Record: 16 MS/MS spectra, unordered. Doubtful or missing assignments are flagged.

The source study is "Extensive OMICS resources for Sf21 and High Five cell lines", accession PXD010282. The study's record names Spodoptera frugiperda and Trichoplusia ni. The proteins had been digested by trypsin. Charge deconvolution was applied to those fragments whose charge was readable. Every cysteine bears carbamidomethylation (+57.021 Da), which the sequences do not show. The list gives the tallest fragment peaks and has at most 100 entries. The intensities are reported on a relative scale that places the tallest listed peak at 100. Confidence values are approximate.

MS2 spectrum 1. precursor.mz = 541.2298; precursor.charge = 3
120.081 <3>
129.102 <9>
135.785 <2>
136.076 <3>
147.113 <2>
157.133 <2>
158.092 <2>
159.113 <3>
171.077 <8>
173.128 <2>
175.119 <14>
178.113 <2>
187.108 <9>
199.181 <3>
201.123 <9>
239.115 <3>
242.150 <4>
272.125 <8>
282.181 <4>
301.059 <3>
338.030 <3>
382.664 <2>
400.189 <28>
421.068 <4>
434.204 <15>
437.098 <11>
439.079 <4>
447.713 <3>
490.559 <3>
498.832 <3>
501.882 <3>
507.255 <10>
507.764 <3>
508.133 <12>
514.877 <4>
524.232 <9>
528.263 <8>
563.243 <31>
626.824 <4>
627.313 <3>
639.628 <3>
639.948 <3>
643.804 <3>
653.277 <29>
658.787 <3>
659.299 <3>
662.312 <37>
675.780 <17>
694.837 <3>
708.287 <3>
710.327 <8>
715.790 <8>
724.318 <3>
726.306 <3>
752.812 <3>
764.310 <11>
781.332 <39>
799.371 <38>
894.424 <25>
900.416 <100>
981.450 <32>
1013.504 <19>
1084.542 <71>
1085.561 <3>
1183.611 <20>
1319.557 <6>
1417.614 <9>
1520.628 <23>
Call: unknown

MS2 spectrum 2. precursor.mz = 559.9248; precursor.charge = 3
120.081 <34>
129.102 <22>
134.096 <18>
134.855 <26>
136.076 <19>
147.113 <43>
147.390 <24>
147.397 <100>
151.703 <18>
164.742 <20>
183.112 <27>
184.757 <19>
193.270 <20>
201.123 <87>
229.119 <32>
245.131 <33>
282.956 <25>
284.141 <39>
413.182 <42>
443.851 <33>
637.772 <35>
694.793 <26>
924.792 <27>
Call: no reliable match

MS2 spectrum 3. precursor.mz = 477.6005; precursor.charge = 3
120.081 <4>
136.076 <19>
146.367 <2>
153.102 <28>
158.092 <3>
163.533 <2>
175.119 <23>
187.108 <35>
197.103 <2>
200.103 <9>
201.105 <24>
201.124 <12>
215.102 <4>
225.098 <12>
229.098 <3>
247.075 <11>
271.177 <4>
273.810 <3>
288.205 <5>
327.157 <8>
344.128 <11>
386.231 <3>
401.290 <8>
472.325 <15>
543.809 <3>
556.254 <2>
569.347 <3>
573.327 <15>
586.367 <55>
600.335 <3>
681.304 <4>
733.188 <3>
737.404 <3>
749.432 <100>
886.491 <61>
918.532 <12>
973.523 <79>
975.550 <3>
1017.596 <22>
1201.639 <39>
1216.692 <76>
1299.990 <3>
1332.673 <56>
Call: DVAQVFNNVLRR
Conf.: 80%
Lower-ranked matches: none close
Fragment assignments: immonium F at 120.081, y1-NH3 at 158.092, y1 at 175.119, a2 at 187.108, b2 at 215.102, y6++ at 386.231, y9++ at 573.327, y10-NH3++ at 600.335, y7 at 918.532, y8 at 1017.596, y10 at 1216.692

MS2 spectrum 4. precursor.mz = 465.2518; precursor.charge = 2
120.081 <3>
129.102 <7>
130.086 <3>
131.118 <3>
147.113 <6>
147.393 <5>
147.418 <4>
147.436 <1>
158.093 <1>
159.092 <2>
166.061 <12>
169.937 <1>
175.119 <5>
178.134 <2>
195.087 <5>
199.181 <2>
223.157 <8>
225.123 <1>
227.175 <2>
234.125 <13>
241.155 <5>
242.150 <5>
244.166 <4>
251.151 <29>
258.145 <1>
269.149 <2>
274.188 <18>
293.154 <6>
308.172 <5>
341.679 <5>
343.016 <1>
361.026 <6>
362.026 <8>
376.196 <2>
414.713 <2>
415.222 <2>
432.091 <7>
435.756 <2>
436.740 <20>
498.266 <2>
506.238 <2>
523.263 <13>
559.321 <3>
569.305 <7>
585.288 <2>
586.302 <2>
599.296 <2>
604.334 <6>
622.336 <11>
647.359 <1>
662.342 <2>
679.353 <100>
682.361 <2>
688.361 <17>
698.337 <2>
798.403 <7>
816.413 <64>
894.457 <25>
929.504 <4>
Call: LHGVFSGGR
Conf.: 95%
Lower-ranked matches: none close
Fragment assignments: immonium F at 120.081, y1-NH3 at 158.093, y1 at 175.119, int. HG at 195.087, a2 at 223.157, b2 at 251.151, b3 at 308.172, y4 at 376.196, y5-NH3 at 506.238, y5 at 523.263, y6 at 622.336, y7 at 679.353, y8-H2O at 798.403, y8 at 816.413

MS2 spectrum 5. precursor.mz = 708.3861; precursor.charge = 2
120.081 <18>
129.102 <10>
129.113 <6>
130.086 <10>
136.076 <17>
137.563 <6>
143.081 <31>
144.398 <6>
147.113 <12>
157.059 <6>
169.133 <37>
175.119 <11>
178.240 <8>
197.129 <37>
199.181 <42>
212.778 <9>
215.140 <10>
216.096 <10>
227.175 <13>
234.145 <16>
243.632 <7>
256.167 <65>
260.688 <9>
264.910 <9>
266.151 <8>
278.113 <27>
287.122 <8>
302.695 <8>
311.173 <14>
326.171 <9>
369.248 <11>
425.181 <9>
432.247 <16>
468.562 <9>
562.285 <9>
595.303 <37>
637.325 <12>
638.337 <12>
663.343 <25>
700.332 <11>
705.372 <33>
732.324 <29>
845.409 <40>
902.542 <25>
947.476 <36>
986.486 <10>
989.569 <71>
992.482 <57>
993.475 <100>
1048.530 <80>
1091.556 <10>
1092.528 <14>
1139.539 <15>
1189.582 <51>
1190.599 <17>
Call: no peptide assigned

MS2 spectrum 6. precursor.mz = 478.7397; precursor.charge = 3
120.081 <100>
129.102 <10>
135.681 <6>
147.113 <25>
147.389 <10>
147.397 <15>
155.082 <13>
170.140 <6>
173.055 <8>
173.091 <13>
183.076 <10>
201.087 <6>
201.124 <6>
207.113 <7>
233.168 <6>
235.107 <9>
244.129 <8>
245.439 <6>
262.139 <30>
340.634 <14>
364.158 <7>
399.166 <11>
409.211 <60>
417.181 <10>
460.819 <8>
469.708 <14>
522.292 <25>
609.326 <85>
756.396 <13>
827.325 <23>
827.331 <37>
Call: unassigned

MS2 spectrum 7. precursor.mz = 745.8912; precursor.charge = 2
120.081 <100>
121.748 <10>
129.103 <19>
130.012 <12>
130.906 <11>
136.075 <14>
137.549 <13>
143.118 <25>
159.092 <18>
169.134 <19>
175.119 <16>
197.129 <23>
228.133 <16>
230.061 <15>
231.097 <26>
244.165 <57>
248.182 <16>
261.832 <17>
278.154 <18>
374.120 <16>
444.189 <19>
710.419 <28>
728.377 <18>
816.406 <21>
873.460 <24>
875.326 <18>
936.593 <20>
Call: no reliable match

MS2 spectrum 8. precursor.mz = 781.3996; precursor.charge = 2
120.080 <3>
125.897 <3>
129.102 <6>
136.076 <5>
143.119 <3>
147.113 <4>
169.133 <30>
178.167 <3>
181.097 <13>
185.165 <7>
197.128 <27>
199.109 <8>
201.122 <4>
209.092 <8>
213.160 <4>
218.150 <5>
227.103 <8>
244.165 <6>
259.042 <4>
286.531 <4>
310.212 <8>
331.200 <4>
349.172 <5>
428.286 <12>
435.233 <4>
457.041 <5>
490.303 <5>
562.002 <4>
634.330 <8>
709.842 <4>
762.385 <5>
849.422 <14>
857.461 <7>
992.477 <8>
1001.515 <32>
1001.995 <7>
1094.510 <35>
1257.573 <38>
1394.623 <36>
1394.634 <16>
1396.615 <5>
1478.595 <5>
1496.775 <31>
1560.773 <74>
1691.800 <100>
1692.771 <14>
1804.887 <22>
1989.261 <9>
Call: no reliable match

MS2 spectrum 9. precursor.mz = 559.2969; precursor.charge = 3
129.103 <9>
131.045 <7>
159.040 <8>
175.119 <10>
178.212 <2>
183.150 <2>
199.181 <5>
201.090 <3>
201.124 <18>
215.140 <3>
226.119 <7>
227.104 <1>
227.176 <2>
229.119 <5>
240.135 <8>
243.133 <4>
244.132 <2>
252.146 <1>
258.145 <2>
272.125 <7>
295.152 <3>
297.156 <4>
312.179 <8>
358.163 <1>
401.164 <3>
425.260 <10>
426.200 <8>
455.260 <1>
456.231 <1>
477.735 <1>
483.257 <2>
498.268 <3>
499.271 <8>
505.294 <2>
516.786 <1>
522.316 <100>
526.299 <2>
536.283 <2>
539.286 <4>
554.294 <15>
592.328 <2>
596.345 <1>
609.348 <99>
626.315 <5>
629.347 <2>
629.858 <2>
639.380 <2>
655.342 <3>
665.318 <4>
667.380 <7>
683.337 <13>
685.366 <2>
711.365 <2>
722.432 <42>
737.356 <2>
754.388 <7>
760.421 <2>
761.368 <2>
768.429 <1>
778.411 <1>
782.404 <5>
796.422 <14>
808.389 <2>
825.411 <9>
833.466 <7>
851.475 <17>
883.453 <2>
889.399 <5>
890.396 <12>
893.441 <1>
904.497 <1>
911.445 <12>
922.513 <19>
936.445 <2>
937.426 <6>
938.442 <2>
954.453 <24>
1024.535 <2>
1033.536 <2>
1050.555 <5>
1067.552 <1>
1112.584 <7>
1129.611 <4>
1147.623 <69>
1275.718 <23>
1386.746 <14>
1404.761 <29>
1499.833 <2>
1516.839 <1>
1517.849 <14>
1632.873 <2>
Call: unidentified

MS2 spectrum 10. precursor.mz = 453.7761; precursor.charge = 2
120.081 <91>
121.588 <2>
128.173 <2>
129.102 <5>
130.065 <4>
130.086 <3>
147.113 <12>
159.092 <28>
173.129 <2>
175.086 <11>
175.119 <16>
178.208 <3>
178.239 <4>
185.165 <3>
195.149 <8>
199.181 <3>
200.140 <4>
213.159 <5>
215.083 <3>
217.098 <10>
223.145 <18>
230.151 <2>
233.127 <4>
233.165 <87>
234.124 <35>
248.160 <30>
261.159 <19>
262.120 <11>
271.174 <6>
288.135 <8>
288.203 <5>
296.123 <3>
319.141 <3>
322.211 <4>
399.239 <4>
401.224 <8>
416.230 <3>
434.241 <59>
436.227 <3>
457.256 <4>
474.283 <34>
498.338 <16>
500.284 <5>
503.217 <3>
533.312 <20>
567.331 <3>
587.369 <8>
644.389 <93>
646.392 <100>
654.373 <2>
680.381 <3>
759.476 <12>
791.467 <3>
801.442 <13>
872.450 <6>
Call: FILVWTK
Conf.: 95%
Lower-ranked matches: none close
Fragment assignments: immonium F at 120.081, y1-H2O at 129.102, y1-NH3 at 130.086, y1 at 147.113, immonium W at 159.092, int. LV-CO at 185.165, int. LV at 213.159, y2-H2O at 230.151, a2 at 233.165, y2 at 248.160, b2 at 261.159, int. WT at 288.135, int. LVW at 399.239, y3-H2O at 416.230, y3 at 434.241, int. LVWT at 500.284, y4 at 533.312, y5 at 646.392, y6 at 759.476

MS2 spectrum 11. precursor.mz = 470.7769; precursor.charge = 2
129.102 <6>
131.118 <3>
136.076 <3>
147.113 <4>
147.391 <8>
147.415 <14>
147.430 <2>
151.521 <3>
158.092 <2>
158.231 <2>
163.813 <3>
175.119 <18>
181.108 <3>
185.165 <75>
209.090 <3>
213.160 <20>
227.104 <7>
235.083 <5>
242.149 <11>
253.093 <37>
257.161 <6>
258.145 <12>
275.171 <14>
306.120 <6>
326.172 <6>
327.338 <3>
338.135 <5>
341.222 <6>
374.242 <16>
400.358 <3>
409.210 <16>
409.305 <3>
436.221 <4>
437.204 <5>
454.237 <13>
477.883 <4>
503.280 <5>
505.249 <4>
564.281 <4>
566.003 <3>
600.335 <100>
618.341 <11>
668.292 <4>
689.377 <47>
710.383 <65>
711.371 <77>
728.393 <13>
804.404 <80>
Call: VIQPEVQK
Conf.: 95%
Lower-ranked matches: none close
Fragment assignments: y1-H2O at 129.102, y1 at 147.113, a2 at 185.165, int. PE-H2O at 209.090, b2 at 213.160, int. PE at 227.104, int. IQ at 242.149, y2-H2O at 257.161, y2-NH3 at 258.145, y2 at 275.171, int. PEV at 326.172, b3 at 341.222, y3 at 374.242, y4 at 503.280, y5 at 600.335, y6-H2O at 710.383, y6-NH3 at 711.371, y6 at 728.393

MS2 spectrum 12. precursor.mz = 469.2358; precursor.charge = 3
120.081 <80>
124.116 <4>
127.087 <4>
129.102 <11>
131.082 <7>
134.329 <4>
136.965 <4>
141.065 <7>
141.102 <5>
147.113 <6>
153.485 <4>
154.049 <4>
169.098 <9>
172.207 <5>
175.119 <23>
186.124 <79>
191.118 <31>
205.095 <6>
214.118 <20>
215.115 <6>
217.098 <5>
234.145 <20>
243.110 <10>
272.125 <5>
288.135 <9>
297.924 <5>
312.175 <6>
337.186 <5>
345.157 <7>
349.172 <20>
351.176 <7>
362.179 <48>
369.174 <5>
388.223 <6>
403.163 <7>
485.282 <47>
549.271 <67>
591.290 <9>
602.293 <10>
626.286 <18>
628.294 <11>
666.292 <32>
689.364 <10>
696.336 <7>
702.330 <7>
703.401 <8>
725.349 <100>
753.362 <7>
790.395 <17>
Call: unidentified

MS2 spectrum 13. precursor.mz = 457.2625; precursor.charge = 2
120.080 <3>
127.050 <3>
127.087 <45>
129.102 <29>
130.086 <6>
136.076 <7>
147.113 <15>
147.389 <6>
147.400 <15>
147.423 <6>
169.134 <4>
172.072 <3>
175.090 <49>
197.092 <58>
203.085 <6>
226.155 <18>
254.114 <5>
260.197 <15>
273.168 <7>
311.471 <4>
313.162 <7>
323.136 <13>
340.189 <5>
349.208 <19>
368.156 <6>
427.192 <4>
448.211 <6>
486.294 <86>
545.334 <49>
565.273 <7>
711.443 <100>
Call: AMPKPELK
Conf.: 65%
Lower-ranked matches: none close
Fragment assignments: y1-H2O at 129.102, y1-NH3 at 130.086, y1 at 147.113, a2 at 175.090, b2 at 203.085, int. PK at 226.155, y2 at 260.197, int. PEL at 340.189, y4 at 486.294, y6 at 711.443

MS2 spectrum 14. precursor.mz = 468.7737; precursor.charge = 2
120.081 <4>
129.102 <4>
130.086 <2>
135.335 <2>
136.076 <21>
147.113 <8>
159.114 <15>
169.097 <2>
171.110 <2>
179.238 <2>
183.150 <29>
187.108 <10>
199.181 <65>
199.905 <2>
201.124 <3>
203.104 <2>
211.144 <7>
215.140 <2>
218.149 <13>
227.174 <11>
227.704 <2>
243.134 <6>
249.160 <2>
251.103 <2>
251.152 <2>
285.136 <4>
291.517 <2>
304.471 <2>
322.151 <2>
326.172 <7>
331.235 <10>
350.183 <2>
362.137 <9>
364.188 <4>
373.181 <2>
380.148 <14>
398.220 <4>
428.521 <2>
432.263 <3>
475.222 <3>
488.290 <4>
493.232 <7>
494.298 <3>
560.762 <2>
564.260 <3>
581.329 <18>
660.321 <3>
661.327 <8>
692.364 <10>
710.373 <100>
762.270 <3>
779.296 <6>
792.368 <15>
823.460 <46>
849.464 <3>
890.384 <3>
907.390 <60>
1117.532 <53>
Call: IIESYLAK
Conf.: 99%
Lower-ranked matches: none close
Fragment assignments: y1-H2O at 129.102, y1-NH3 at 130.086, immonium Y at 136.076, y1 at 147.113, a2 at 199.181, y2-NH3 at 201.124, int. IE-CO at 215.140, y2 at 218.149, b2 at 227.174, int. IE at 243.134, int. SY at 251.103, y3 at 331.235, int. ESY-H2O at 362.137, int. SYL at 364.188, int. ESY at 380.148, int. IESY at 493.232, y4 at 494.298, y5 at 581.329, y6-H2O at 692.364, y6 at 710.373, y7 at 823.460

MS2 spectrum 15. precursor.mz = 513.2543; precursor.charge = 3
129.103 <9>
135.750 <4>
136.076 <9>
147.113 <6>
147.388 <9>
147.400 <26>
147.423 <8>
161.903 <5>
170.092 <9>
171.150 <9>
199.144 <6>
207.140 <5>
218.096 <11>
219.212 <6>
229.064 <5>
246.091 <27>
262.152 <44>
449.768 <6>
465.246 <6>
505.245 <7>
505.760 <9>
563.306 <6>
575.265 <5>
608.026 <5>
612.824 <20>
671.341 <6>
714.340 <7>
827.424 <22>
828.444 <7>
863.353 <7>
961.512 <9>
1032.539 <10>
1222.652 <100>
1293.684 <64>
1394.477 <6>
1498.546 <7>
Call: unassigned

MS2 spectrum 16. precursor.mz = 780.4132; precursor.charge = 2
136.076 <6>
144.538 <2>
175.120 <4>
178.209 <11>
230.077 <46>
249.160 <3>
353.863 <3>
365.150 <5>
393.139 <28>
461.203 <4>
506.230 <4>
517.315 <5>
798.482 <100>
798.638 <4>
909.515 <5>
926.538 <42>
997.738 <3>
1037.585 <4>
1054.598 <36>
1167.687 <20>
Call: no reliable match